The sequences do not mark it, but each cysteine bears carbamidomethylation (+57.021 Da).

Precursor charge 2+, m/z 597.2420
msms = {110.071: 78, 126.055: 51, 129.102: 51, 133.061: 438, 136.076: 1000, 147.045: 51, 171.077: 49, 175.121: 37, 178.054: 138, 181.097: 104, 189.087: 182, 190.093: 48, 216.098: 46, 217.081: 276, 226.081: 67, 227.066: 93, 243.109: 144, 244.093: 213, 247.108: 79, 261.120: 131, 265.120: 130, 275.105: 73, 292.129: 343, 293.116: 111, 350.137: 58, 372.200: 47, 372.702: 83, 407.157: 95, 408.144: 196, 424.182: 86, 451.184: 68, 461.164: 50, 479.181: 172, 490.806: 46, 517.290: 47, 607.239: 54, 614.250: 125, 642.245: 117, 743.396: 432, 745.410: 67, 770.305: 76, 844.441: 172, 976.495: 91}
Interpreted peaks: 133.06 y1 | 136.08 Y immonium | 243.11 y2-H2O | 244.09 y2-NH3 | 261.12 y2 | 265.12 a2 | 275.11 b2-H2O | 292.13 internal-YQ | 293.12 b2 | 350.14 internal-DAY | 407.16 y3-NH3 | 408.14 b3 | 424.18 y3 | 451.18 a4 | 461.16 b4-H2O | 479.18 b4 | 614.25 a5 | 642.25 b5 | 770.31 b6
Best match: YEDAYQYQN
Est. probability: 99%
Chemical formula: C53H68N12O20; Monoisotopic mass: 1192.4673 Da; Intensity explained: 60%; Bond coverage: 7 of 8; Taxon: Homo sapiens

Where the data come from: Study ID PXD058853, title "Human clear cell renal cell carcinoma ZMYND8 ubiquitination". Sample species: Homo sapiens. Sample details: strain: HEK293T; material: cell lysate immunoprecipitate; genotype: overexpression of tagged ZMYND8, ubiquitin and SPOP. The digestion used trypsin. Run on LTQ Orbitrap Elite. The peak lists were processed by MaxQuant, which moves fragments of known charge to their 1+ m/z.